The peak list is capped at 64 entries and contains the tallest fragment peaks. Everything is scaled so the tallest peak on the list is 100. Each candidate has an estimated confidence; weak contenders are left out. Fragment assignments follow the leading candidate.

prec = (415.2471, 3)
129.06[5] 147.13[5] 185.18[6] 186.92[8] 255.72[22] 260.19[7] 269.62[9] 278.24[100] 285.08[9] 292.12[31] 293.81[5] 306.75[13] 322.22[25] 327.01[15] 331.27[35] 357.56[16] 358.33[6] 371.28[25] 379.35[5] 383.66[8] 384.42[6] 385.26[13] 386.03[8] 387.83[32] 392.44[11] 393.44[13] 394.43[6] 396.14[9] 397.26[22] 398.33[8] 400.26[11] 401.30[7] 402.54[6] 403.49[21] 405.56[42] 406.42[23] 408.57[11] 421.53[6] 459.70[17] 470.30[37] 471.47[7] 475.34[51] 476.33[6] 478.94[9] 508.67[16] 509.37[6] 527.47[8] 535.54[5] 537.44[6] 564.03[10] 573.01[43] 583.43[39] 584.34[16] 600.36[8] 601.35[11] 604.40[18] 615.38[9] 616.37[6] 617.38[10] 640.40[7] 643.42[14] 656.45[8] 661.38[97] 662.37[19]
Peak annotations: 147.13 -> y1 +K | 260.19 -> y2 +L | 475.34 -> y4 +SQ | 604.40 -> y5 +E | 661.38 -> y6 +G | 331.27 -> y6^2+ | 387.83 -> y7^2+ +L | 573.01 -> y10^2+ +KEI | 470.30 -> b4 | 583.43 -> b5 +L | 292.12 -> b5^2+ | 640.40 -> b6 +G | 385.26 -> b7^2+ +E | 371.28 -> y3-NH3 | 643.42 -> y6-H2O | 471.47 -> b4 M+1 | 476.33 -> y4 M+1 | 584.34 -> b5 M+1 | 662.37 -> y6 M+1
Candidate: VKEILGESQLK
Confidence in the match: confident
Competing matches: none found
Modified residues: none; Error: +0.9 ppm; Matched intensity: 46%; Species: Butyrivibrio fibrisolvens; Order taken from the database: K2-I4, S8-Q9

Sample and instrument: Recorded for this sample: medium: YCFA medium. Proteolysis: trypsin. MS/MS fragmentation: CID. Expect fragment mass errors of up to 0.5 m/z.